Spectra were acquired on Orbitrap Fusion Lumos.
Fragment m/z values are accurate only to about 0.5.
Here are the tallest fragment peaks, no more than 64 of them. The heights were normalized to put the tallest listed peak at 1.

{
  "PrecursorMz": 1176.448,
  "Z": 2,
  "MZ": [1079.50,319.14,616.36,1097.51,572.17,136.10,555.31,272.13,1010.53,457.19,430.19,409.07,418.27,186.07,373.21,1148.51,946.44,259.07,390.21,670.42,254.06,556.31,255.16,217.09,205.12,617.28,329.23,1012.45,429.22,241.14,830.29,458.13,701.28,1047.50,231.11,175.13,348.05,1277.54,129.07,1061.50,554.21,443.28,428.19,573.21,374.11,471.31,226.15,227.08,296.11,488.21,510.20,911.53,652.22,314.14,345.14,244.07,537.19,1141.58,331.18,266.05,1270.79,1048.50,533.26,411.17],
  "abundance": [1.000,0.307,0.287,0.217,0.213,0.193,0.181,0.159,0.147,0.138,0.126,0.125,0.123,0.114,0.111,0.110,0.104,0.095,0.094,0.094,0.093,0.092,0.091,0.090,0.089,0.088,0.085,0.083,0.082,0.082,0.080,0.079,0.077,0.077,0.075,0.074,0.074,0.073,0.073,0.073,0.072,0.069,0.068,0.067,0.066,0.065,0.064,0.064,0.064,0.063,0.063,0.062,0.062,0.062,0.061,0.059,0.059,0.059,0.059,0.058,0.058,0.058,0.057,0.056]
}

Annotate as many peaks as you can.
y1: 175.13
y2-H2O: 254.06
b2-H2O: 259.07
y2: 272.13
y3: 373.21
y4: 430.19
y5: 616.36
y5 M+1: 617.28
y8: 946.44
y9: 1047.50
y9 M+1: 1048.50
y10: 1148.51
y11: 1277.54

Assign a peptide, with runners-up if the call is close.
EFS[+79.9663]EDEEEETTSQDWGTPR
Confidence: 99%
Other candidates: n/a

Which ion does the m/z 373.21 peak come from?
Identity of m/z 373.21: y3 - the last 3 residues (TPR), charge 1+.

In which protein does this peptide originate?
Reticulon-2 (Rtn2, O70622), residues 42 to 60.

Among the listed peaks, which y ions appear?
y1, y2, y3, y4, y5, y8, y9, y10 and y11.